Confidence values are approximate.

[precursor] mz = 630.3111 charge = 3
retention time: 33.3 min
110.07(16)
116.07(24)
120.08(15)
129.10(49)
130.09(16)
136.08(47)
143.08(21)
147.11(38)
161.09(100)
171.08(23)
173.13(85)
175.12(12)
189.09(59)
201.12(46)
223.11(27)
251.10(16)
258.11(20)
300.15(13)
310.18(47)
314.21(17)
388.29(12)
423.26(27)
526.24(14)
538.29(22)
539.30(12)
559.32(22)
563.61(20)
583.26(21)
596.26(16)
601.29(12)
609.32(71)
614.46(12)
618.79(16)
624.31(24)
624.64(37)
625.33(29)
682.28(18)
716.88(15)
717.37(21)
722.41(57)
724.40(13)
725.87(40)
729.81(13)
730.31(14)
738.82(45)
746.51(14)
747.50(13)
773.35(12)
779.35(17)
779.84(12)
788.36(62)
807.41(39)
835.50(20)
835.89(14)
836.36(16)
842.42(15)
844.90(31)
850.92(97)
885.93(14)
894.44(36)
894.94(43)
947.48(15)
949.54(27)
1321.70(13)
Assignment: TSSYEEDKNLLADLYK, 99%
PTMs: none
Molecular formula: C83H129N19O31
Theoretical neutral mass: 1887.9102 Da
Matched intensity: 60%
Bonds covered: 13 of 15
Measured neutral mass: 1887.911 Da
What each peak is: 147.11 y1; 310.18 y2; 423.26 y3; 538.29 y4; 609.32 y5; 722.41 y6; 835.50 y7; 949.54 y8; 1321.70 y11; 725.87 y12^2; 807.41 y13^2; 850.92 y14^2; 894.44 y15^2; 189.09 b2; 129.10 y1-18; 130.09 y1-17; 716.88 y12-18^2; 717.37 y12-17^2; 842.42 y14-17^2; 885.93 y15-17^2; 171.08 b2-18; 258.11 b3-18; 161.09 a2; 624.31 p-18^3; 624.64 p-17^3; 223.11 internal SY-28; 251.10 internal SY; 300.15 internal LAD; 136.08 imm. Y; 894.94 y15^2 iso1

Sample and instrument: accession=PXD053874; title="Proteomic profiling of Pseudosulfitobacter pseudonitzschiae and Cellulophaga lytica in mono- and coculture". The study covers Cellulophaga lytica and Pseudosulfitobacter pseudonitzschiae. Recorded for this sample: material: cells from agar colonies; medium: RMAR agar (1.2% agar). Proteolysis was carried out with trypsin. Note that the data were acquired on Orbitrap Exploris 480 with HCD fragmentation.